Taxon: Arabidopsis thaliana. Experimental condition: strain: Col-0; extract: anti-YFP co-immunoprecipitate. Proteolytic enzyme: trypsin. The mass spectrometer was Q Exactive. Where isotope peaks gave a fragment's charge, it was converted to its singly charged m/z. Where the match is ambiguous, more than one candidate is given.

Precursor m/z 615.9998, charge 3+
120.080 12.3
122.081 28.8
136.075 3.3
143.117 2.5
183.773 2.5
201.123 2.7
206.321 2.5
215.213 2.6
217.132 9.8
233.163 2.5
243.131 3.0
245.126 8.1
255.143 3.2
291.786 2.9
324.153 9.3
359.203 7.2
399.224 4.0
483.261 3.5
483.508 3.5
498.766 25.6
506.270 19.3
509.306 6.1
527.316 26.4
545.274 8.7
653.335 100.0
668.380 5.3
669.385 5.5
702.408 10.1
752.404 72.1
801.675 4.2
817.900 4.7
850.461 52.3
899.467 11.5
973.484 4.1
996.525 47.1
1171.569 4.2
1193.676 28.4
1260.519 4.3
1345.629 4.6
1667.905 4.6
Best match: KPTVTPPEPFVFFSPR, 0.90
Backbone bonds with an ion: 7 of 15
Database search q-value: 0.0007
Neutral mass: 1844.978 Da
Stretches of unproven order: K1-T5, P6-E8, S14-R16
Peak annotations:
mz,ion
120.08,Imm-F
201.12,int(TV)
245.13,y4-NH3²⁺
255.14,y2-NH3
324.15,int(PPE)
359.20,y3
399.22,int(PTVT)
498.77,y8²⁺
506.27,y4
509.31,b5-H2O
527.32,b5
653.34,y5
752.40,y6
850.46,b8
899.47,y7
996.53,y8